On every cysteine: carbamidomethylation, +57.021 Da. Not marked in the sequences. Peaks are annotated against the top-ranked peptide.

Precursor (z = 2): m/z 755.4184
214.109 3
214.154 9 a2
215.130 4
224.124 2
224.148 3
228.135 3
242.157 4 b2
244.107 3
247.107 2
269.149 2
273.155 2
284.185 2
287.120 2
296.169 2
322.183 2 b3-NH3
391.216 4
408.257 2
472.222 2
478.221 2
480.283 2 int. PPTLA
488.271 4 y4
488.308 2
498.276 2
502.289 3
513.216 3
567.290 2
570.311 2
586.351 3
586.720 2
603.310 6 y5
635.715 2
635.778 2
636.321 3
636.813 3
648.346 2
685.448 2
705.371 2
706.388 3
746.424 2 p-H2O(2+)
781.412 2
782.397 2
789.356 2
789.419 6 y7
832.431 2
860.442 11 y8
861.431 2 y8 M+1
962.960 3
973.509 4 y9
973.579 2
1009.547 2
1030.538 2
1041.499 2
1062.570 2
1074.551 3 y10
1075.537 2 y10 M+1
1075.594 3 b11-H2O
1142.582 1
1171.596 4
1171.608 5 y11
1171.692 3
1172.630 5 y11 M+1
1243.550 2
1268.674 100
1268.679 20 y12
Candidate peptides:
1) QIPPTLASVDALER 99%
PTMs: none | Monoisotopic mass: 1508.8199 Da | Precursor mass error: +1.6 ppm | Share of listed intensity explained: 31% | Bonds covered: 8 of 13 | Source protein: Pre-mRNA-processing factor 19 (COLO4_15958, A0A1R3JKQ8) | Protein positions: 194-207 | Organism: Corchorus olitorius | Measured neutral mass: 1508.822 Da | Order not fixed by the main ion series: Q1-I2, S8-V9, A11-R14

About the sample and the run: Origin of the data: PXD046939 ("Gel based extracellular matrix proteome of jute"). Organism(s): Corchorus olitorius. Conditions of this sample: strain: O-4; material: seedling. The protease used was trypsin. What were the spectra measured on? TripleTOF 6600.